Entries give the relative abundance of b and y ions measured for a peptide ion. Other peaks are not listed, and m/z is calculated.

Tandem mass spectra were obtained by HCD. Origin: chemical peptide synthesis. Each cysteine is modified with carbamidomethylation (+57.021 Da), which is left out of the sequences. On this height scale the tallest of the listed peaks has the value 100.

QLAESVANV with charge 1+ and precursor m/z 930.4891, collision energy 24
232.129	5	y_2
242.150	11	b_2
303.166	8	y_3
313.187	10	b_3
402.235	8	y_4
442.230	46	b_4
489.267	23	y_5
529.262	38	b_5
618.309	26	y_6
628.330	100	b_6
689.346	31	y_7
699.367	94	b_7
802.430	3	y_8
813.410	60	b_8

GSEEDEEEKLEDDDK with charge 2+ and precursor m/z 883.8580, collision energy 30
145.061	11	b_2
147.113	37	y_1
262.140	100	y_2
274.103	16	b_3
377.167	48	y_3
403.146	15	b_4
492.194	53	y_4
518.173	15	b_5
621.236	51	y_5
625.275	15	y_10 2+
647.216	13	b_6
682.789	33	y_11 2+
734.320	65	y_6
747.310	52	y_12 2+
776.258	12	b_7
811.831	45	y_13 2+
855.347	28	y_14 2+
862.415	50	y_7
905.301	14	b_8
991.458	43	y_8
1033.396	8	b_9
1120.500	42	y_9
1146.480	29	b_10
1249.543	32	y_10
1275.522	21	b_11
1364.570	46	y_11
1390.549	21	b_12
1493.613	16	y_12
1505.576	31	b_13
1620.603	13	b_14

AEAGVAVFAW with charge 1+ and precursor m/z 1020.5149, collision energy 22
205.097	1	y_1
272.124	1	b_3
276.134	4	y_2
329.146	2	b_4
423.203	6	y_3
428.214	13	b_5
499.251	47	b_6
522.271	10	y_4
593.308	14	y_5
598.320	98	b_7
692.377	2	y_6
745.388	82	b_8
749.398	6	y_7
816.425	100	b_9
820.435	8	y_8

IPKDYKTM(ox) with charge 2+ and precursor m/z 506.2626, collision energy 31
166.053	4	y_1
211.144	5	b_2
267.101	7	y_2
395.196	4	y_3
401.194	16	y_6 2+
449.721	100	y_7 2+
558.259	9	y_4
673.286	27	y_5
801.381	24	y_6
898.434	15	y_7

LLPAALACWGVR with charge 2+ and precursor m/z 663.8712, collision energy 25
227.175	4	b_2
331.209	1	y_3
466.302	2	b_5
517.288	1	y_4
550.787	100	y_10 2+
579.386	1	b_6
607.329	2	y_11 2+
677.319	4	y_5
748.356	9	y_6
861.440	5	y_7
932.477	6	y_8
1003.514	3	y_9
1100.567	10	y_10